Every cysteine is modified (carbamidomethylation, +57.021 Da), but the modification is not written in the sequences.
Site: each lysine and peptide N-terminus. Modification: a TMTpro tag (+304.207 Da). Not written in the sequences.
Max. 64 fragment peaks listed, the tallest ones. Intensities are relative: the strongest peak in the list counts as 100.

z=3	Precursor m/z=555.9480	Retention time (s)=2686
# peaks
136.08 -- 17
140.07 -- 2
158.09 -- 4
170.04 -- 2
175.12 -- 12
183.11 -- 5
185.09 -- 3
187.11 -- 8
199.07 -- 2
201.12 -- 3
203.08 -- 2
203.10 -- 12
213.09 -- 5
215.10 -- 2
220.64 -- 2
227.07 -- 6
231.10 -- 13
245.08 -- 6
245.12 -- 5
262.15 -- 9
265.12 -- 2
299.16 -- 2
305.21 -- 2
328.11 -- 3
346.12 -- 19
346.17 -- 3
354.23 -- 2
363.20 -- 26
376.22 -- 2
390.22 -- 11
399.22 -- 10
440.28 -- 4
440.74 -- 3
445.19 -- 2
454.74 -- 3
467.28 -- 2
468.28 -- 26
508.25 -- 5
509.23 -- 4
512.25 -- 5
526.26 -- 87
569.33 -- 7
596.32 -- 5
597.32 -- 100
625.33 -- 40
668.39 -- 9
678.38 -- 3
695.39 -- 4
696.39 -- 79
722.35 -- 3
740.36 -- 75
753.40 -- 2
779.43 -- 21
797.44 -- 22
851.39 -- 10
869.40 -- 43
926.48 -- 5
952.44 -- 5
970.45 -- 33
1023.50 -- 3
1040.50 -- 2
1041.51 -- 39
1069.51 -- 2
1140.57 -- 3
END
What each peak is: 136.08 [immonium Y], 158.09 [y1-NH3], 175.12 [y1], 183.11 [internal-VT-H2O], 187.11 [internal-DV-CO], 201.12 [internal-VT], 203.10 [internal-TE-CO], 213.09 [internal-TE-H2O], 215.10 [internal-DV], 227.07 [internal-ED-H2O], 231.10 [internal-TE], 245.08 [internal-ED], 245.12 [y2-NH3], 262.15 [y2], 265.12 [internal-YT], 305.21 [intact tag], 328.11 [internal-TED-H2O], 346.12 [internal-TED], 346.17 [y3-NH3], 363.20 [y3], 440.28 [a1], 445.19 [internal-VTED], 468.28 [b1], 508.25 [y4-H2O], 509.23 [y4-NH3], 526.26 [y4], 569.33 [a2], 597.32 [b2], 625.33 [y5], 668.39 [a3], 678.38 [b3-H2O], 696.39 [b3], 722.35 [y6-H2O], 740.36 [y6], 779.43 [b4-H2O], 797.44 [b4], 851.39 [y7-H2O], 869.40 [y7], 926.48 [b5], 952.44 [y8-H2O], 970.45 [y8], 1023.50 [b6-H2O], 1041.51 [b6], 1069.51 [y9], 1140.57 [b7]
Candidate sequences:
1. YEVTEDVYTSR (confident, 99%)
Chemical formula: C67[13C]7H113N15[15N]2O26; Calculated monoisotopic mass: 1664.8218 Da; Explained intensity: 92%; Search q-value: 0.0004; Residues the ladder does not order: none

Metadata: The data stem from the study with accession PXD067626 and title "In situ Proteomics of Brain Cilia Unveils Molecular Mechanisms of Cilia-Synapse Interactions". The material is from Mus musculus. Proximity biotinylation with an Arl13b-TurboID knock-in mouse was used to map the proteome of primary cilia in brain and compare it with kidney cilia. Streptavidin-enriched biotinylated proteins from TurboID and control tissues were quantified by multiplexed TMTpro proteomics after high-pH fractionation. The sample: extract: streptavidin-enriched biotinylated proteins; fraction: fraction 2. Protease for the digest: trypsin. Ions fragmented via HCD.